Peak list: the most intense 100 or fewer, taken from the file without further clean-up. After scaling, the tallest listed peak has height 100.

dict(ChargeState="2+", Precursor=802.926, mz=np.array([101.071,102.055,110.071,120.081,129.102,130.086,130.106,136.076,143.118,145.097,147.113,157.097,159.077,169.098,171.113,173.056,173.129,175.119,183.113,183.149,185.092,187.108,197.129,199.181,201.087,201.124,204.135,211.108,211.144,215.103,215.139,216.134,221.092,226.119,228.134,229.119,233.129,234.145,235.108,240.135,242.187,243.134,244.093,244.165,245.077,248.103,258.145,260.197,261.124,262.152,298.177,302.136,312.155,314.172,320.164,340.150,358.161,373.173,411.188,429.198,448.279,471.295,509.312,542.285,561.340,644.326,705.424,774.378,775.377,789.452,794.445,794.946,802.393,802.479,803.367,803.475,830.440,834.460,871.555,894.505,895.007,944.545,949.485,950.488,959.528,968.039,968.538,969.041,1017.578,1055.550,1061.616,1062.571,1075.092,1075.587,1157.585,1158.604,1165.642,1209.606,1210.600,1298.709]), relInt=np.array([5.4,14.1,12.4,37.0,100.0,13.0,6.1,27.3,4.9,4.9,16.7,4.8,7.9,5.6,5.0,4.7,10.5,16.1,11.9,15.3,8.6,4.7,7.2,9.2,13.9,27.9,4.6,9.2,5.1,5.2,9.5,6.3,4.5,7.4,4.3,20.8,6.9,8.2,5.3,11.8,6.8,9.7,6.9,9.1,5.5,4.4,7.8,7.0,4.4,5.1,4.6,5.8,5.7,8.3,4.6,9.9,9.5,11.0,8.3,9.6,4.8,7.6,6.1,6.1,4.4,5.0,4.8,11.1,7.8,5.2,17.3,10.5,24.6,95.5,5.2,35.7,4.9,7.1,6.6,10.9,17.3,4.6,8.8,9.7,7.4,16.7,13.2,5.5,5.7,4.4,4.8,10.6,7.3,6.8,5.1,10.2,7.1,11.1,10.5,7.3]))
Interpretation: none found

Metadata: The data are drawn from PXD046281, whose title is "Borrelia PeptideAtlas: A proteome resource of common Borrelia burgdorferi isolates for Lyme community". Biological source: Borreliella burgdorferi. Sample details: run type: fraction series; strain: B31-5A4; extract: total proteome, high pH reversed-phase fractionation; fraction: fraction 13.